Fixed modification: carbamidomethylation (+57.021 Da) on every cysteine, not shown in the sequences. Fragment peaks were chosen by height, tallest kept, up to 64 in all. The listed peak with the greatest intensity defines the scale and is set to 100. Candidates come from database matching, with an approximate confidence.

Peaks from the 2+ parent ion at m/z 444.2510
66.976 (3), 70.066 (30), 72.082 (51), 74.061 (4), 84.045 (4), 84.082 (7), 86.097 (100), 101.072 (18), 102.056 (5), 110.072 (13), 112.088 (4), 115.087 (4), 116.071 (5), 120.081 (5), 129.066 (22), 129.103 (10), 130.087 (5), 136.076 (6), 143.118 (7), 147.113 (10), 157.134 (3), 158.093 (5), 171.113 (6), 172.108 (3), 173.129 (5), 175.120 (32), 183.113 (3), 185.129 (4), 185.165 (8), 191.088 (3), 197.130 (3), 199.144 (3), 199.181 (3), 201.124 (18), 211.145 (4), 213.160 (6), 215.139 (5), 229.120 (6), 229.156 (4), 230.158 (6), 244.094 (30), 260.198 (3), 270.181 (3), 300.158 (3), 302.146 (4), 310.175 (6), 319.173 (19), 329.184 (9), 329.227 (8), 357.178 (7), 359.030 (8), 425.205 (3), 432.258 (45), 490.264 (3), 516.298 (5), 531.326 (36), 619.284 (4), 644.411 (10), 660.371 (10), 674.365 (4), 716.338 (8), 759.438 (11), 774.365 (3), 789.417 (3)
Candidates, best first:
- GADLVLGSR 0.99
Mods: none; Calculated monoisotopic mass: 886.4872 Da; Precursor error: +0.2 ppm; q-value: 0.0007; Source protein: Undecaprenyl-phosphate mannosyltransferase (SRIMR7_01155, A0ABY3YS72); Residues: 122-130
Peaks accounted for:
66.976 3 unassigned
70.066 30 unassigned
72.082 51 immonium V
74.061 4 unassigned
84.045 4 unassigned
84.082 7 unassigned
86.097 100 immonium L/I
101.072 18 a2
102.056 5 unassigned
110.072 13 unassigned
112.088 4 immonium R-NH3
115.087 4 unassigned
116.071 5 unassigned
120.081 5 unassigned
129.066 22 b2
129.103 10 unassigned
130.087 5 unassigned
136.076 6 unassigned
143.118 7 LG-CO internal
147.113 10 unassigned
157.134 3 unassigned
158.093 5 y1-NH3
171.113 6 LG internal
172.108 3 unassigned
173.129 5 unassigned
175.120 32 y1
183.113 3 unassigned
185.129 4 unassigned
185.165 8 LV-CO internal
191.088 3 unassigned
197.130 3 unassigned
199.144 3 unassigned
199.181 3 unassigned
201.124 18 DL-CO internal
211.145 4 unassigned
213.160 6 LV internal
215.139 5 unassigned
229.120 6 DL internal
229.156 4 unassigned
230.158 6 unassigned
244.094 30 b3
260.198 3 unassigned
270.181 3 VLG internal
300.158 3 ADL internal
302.146 4 y3-NH3
310.175 6 unassigned
319.173 19 y3
329.184 9 a4
329.227 8 unassigned
357.178 7 b4
359.030 8 unassigned
425.205 3 unassigned
432.258 45 y4
490.264 3 unassigned
516.298 5 unassigned
531.326 36 y5
619.284 4 unassigned
644.411 10 y6
660.371 10 unassigned
674.365 4 unassigned
716.338 8 unassigned
759.438 11 y7
774.365 3 unassigned
789.417 3 unassigned

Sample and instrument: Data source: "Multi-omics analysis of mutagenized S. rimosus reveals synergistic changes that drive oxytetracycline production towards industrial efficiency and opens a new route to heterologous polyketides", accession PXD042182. organism=Streptomyces rimosus subsp. rimosus. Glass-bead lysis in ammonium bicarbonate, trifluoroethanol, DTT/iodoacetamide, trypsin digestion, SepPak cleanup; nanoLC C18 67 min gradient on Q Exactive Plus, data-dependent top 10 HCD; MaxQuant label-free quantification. Sample details: material: cells. Protease: trypsin. Note that fragments of known charge are reported as if singly charged.